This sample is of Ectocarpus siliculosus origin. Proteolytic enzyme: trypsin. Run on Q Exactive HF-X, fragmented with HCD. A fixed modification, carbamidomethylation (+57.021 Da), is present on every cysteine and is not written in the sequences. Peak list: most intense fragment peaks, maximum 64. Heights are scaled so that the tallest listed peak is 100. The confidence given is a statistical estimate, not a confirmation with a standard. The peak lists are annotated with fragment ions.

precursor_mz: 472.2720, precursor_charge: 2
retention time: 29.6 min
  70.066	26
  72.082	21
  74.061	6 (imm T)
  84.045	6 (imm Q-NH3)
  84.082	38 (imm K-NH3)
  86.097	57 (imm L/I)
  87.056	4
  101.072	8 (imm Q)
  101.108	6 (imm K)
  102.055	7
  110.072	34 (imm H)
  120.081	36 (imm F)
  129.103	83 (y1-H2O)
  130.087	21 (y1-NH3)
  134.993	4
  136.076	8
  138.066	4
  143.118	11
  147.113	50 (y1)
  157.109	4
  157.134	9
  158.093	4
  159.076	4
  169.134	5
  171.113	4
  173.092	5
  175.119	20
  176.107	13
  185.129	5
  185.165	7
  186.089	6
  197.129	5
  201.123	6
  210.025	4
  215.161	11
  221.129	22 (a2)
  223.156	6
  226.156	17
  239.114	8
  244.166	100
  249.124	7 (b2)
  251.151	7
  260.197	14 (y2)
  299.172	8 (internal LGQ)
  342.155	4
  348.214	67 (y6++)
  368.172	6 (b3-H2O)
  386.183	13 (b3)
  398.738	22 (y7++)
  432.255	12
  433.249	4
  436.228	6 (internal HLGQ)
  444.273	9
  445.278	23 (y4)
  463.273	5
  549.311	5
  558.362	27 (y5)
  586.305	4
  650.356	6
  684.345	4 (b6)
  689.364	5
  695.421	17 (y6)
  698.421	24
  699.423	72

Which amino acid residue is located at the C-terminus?
Lysine, K.

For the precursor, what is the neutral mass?
Taking the proton mass 1.00728 off the m/z and then multiplying by 2 gives 942.529 Da.

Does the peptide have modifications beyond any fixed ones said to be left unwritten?
No modification to report.

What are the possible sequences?
FTHLGQLK
Confidence in the match: 0.98

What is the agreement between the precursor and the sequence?
With a calculated m/z of 472.2716, the error comes to +0.8 ppm.

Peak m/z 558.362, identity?
The ion at m/z 558.362 is y5, corresponding to the last 5 residues (LGQLK), charge 1+.

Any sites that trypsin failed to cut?
No site was missed.

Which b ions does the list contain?
b2, b3 and b6.